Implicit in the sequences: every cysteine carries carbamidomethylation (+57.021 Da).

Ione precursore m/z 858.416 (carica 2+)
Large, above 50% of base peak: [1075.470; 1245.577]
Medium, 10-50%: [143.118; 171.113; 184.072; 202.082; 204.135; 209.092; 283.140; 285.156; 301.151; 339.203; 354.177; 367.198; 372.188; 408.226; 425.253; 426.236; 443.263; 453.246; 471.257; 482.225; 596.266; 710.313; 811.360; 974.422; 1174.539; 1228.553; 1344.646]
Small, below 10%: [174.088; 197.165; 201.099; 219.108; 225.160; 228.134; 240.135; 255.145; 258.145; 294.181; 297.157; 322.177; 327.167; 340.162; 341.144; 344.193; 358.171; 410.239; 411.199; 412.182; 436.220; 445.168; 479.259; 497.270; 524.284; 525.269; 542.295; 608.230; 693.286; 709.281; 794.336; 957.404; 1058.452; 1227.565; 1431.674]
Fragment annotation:
* 204.135 = y2
* 367.198 = y3
* 482.225 = y4
* 596.266 = y5
* 710.313 = y6
* 811.360 = y7
* 974.422 = y8
* 1075.470 = y9
* 1174.539 = y10
* 1245.577 = y11
* 1344.646 = y12
* 1431.674 = y13
* 171.113 = b2
* 285.156 = b3
* 372.188 = b4
* 471.257 = b5
* 542.295 = b6
* 693.286 = y6-NH3
* 794.336 = y7-NH3
* 957.404 = y8-NH3
* 1058.452 = y9-NH3
* 1227.565 = y11-H2O
* 1228.553 = y11-NH3
* 354.177 = b4-H2O
* 453.246 = b5-H2O
* 524.284 = b6-H2O
* 525.269 = b6-NH3
* 143.118 = a2
* 344.193 = a4
* 443.263 = a5
* 174.088 = int(NS-CO)
* 184.072 = int(NS-H2O)
* 202.082 = int(NS)
* 228.134 = int(IN)
* 240.135 = int(SVA-H2O)
* 258.145 = int(SVA)
* 283.140 = int(NSV-H2O)
* 301.151 = int(NSV)
* 445.168 = int(TNND)
Possible sequences:
1) GINSVAVTYTNNDYGK - 0.99
Modified residues: none
Calculated mass: 1714.8162 Da
Backbone bonds with an ion: 13 of 15
Precursor neutral mass: 1714.817 Da
Stretches of unproven order: G1-I2, G15-K16

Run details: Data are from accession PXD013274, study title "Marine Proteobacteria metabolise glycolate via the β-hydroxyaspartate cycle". The material is from Paracoccus denitrificans PD1222. Conditions of this sample: strain: PD1222; material: cells; time: mid-exponential phase; extract: SDS lysate, tryptic peptides (SP3). The digesting enzyme was trypsin. Instrument of acquisition: Q Exactive.